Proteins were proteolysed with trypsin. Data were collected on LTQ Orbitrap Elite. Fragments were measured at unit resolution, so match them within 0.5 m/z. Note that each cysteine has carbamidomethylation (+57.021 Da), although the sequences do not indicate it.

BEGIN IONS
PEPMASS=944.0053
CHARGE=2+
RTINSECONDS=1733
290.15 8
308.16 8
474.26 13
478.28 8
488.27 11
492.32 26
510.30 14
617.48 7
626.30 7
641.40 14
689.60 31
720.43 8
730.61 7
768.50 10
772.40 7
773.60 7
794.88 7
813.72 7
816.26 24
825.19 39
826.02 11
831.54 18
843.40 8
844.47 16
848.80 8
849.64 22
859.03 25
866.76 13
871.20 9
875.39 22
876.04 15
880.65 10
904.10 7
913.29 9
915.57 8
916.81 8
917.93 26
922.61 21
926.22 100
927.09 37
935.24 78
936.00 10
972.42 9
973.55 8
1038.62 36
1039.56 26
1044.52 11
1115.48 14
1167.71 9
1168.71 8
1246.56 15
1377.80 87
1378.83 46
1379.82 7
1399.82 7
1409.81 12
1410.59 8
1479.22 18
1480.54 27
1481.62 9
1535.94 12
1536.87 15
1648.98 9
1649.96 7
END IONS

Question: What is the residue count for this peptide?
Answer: Residues: 17.

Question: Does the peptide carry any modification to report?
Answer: No, nothing to report.

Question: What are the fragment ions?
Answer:
ion	m/z
y4	488.27
y5 +E	617.48
y6 +L	730.61
y7 +N	844.47
y9 +GH	1038.62
y10 +E	1167.71
y12 +PL	1377.80
y12++	689.60
y14 +GT	1535.94
y14++	768.50
y15 +L	1648.98
y15++	825.19
y16++ +T	875.39
b5	510.30
b7 +PL	720.43
b8 +E	849.64
b13	1399.82
y16-H2O++	866.76
b5-H2O	492.32
b8-H2O	831.54
prec-H2O++	935.24
y9 isotope	1039.56
y10 isotope	1168.71
y12 isotope	1378.83
y15 isotope	1649.96

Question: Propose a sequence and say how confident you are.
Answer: {"HTLGTPLEGHNLETVIR": 0.99}